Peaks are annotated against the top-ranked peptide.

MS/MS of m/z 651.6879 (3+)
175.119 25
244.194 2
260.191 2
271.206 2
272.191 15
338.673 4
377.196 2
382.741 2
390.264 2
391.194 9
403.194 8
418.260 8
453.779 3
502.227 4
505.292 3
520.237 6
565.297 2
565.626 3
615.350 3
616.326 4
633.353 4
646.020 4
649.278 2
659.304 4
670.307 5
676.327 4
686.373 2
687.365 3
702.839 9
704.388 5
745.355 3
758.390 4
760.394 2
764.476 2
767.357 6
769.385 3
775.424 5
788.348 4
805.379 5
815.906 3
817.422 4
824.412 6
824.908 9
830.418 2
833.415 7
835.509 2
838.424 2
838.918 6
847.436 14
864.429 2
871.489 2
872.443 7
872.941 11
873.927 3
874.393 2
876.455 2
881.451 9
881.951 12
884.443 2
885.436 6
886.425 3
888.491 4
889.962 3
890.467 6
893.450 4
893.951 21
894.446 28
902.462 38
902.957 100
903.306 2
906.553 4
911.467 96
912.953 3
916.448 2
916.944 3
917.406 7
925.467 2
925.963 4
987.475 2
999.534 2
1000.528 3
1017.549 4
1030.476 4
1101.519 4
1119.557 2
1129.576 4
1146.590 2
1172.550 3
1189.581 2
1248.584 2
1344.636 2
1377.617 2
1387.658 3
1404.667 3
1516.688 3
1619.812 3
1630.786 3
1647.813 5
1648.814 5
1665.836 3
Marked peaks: 175.119 (y1); 260.191 (b2); 338.673 (y5(2+)); 382.741 (b6(2+)); 391.194 (y3); 403.194 (y6(2+)); 418.260 (b7(2+)); 453.779 (b8(2+)); 502.227 (y4-18); 505.292 (internal-QK(+32.06)ES); 520.237 (y4); 565.297 (y14(3+)); 565.626 (y14(3+) 13C); 702.839 (y12(2+)); 764.476 (b6); 767.357 (y13(2+)); 788.348 (y6-17); 805.379 (y6); 835.509 (b7); 838.424 (y14-18(2+)); 838.918 (y14-17(2+)); 847.436 (y14(2+)); 881.451 (b15-17(2+)); 881.951 (b15-17(2+) 13C); 902.462 (y15-18(2+)); 902.957 (y15-17(2+)); 906.553 (b8); 911.467 (y15(2+)); 1030.476 (y8-17); 1101.519 (y9-17); 1172.550 (y10-17); 1189.581 (y10); 1404.667 (y12); 1516.688 (y13-17)
Leading candidate: (+32.06)-VQK(+32.06)ESQAALEERESER
Match confidence: 0.90
Modifications: a deuterated dimethyl label on the N-terminus and a deuterated dimethyl label on K3
Theoretical neutral mass: 1952.0414 Da
Mass error: +0.2 ppm
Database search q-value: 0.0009
Source protein: Protein O-GlcNAcase (Oga, Q9EQQ9)
Location: 2-17
Precursor neutral mass: 1952.042 Da
Order not shown by the fragments: S5-Q6, L9-E10, S14-E15

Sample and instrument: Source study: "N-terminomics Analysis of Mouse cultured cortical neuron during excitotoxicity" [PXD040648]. Sample species: Mus musculus. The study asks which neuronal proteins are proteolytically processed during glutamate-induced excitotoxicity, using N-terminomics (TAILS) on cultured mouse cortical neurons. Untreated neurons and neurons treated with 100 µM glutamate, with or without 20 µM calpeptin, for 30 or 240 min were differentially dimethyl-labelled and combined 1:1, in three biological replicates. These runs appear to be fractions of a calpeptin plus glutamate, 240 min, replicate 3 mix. Conditions of this sample: strain: C57BL/6; material: primary cortical neurons (embryonic, 7 days in vitro); medium: neurobasal medium with B27; extract: N-terminal peptide enrichment (TAILS); fraction: fraction 2. The proteins underwent trypsin digestion. Measured on LTQ Orbitrap (HCD).